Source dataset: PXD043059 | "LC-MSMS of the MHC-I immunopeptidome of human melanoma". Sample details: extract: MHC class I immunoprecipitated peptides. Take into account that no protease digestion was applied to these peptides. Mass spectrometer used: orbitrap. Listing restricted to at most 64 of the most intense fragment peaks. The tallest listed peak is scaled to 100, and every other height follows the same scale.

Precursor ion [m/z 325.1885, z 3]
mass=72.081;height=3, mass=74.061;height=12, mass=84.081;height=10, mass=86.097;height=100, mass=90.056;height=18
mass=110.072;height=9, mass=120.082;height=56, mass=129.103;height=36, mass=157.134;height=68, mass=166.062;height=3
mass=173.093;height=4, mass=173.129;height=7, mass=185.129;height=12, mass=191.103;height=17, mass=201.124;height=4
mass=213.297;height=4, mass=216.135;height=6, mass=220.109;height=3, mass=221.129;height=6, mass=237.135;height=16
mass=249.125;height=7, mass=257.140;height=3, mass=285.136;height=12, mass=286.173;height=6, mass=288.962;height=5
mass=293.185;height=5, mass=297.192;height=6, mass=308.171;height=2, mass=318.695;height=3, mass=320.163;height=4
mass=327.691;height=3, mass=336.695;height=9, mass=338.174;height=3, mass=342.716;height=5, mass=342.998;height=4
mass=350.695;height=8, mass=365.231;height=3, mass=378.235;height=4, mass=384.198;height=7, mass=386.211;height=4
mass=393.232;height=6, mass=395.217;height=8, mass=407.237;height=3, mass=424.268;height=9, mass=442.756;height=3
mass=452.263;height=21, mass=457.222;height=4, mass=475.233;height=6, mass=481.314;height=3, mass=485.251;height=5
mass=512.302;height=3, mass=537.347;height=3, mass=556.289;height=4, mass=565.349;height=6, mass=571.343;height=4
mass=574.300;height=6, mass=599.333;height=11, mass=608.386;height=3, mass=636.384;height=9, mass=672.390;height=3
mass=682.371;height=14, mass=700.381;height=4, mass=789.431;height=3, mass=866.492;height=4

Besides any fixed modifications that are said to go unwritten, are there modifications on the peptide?
Negative.

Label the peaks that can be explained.
ion	m/z
y1	90.056
y2	191.103
y3	338.174
y4	475.233
y5	574.300
y7	789.431
y7^2	395.217
b2	185.129
b6	636.384
b6^2	318.695
b8^2	442.756
y2-H2O	173.093
y3-H2O	320.163
y4-H2O	457.222
y5-H2O	556.289
y7-H2O^2	386.211
b5-H2O	481.314
b8-H2O	866.492
a2	157.134
a6	608.386
int. LS-CO	173.129
int. LS	201.124
int. SK	216.135
int. FT-CO	221.129
int. VH	237.135
int. FT	249.125
int. HF-CO	257.140
int. HF	285.136
int. KVH	365.231
int. SKVH	452.263
int. VHFT	485.251
int. KVHF	512.302
Imm-V	72.081
Imm-T	74.061
Imm-K-NH3	84.081
Imm-L/I	86.097
Imm-H	110.072
Imm-F	120.082

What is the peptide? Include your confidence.
ALSKVHFTA (confident)

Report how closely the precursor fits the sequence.
Expected m/z 325.1870; deviation +4.5 ppm.

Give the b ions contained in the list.
b2, b6 and b8.